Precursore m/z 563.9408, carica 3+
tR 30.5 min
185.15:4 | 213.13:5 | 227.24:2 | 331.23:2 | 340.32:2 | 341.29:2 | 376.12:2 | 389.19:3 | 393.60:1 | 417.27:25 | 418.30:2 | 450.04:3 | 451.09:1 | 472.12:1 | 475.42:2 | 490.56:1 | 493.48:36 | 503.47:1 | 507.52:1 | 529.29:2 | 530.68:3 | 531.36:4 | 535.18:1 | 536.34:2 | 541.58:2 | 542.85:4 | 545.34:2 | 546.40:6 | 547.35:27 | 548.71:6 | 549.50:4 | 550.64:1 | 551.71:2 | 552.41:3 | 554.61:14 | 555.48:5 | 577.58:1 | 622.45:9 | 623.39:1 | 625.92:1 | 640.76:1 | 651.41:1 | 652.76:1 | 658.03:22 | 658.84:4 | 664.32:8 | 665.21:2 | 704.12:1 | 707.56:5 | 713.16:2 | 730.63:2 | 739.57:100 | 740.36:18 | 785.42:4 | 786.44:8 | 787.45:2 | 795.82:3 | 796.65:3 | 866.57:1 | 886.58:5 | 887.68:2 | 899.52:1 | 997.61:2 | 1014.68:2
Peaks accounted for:
mz,ion
548.71,y9^2
622.45,y10^2
658.03,y11^2
739.57,y12^2
493.48,y12^3
795.82,y13^2
213.13,b2
376.12,b3
185.15,a2
Peptide: VLYAM(+15.99)FDSGFRPDR (secure, 99%)
Mods: oxidation on M5; Elemental formula: C76H112N20O22S; Precursor mass error: +1.5 ppm; Cleavages seen: 5 of 13; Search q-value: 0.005; From protein: DNA gyrase subunit A (gyrA, P9WG47); Organism: Mycobacterium tuberculosis; Observed mass: 1688.801 Da

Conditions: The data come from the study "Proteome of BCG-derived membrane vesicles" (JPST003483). The biological source of the sample is Mycobacterium tuberculosis variant bovis BCG. Cleavage enzyme: trypsin. The spectra were recorded on LTQ Orbitrap Velos Pro. Fragment tolerance: 0.5 m/z.